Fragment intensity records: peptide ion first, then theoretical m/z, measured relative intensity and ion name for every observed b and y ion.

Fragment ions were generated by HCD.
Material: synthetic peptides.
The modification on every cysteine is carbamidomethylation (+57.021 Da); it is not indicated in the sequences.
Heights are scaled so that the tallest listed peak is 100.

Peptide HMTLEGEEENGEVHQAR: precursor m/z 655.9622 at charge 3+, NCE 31
  175.12[37] "y1"
  246.16[26] "y2"
  256.14[33] "y4++"
  269.11[100] "b2"
  305.67[16] "y5++"
  306.64[2] "b5++"
  370.15[17] "b3"
  374.21[49] "y3"
  398.71[17] "y7++"
  455.73[17] "y8++"
  464.20[2] "b8++"
  483.24[17] "b4"
  511.27[85] "y4"
  520.25[7] "y9++"
  528.72[2] "b9++"
  584.77[6] "y10++"
  610.34[57] "y5"
  612.28[29] "b5"
  614.25[12] "b11++"
  649.29[3] "y11++"
  669.30[28] "b6"
  677.80[13] "y12++"
  739.38[18] "y6"
  742.32[10] "y13++"
  796.41[54] "y7"
  796.84[2] "b14++"
  798.35[36] "b7"
  798.87[10] "y14++"
  849.39[24] "y15++"
  860.87[2] "b15++"
  910.45[47] "y8"
  914.91[9] "y16++"
  927.39[29] "b8"
  1039.49[22] "y9"
  1056.43[19] "b9"
  1168.53[12] "y10"
  1170.47[4] "b10"
  1227.49[3] "b11"
  1297.58[4] "y11"
  1354.60[10] "y12"
  1356.54[10] "b12"
  1455.61[4] "b13"
  1483.64[6] "y13"

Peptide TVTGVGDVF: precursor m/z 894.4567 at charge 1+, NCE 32
  166.09[10] "y1"
  201.12[100] "b2"
  265.15[17] "y2"
  302.17[28] "b3"
  359.19[89] "b4"
  458.26[18] "b5"
  630.31[35] "b7"
  694.34[11] "y7"
  729.38[8] "b8"

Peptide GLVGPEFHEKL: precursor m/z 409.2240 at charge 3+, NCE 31
  132.10[100] "y1"
  171.11[64] "b2"
  260.20[43] "y2"
  389.24[36] "y3"
  450.23[87] "y7++"
  478.75[69] "y8++"
  526.30[54] "y4"
  673.37[69] "y5"
  802.41[52] "y6"
  899.46[14] "y7"
  956.48[42] "y8"

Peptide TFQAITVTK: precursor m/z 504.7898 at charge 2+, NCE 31
  147.11[12] "y1"
  248.16[34] "y2"
  249.12[40] "b2"
  281.18[2] "y5++"
  347.23[20] "y3"
  377.18[11] "b3"
  380.73[2] "y7++"
  448.22[6] "b4"
  448.28[45] "y4"
  454.27[5] "y8++"
  561.36[30] "y5"
  632.40[87] "y6"
  760.46[100] "y7"
  907.52[6] "y8"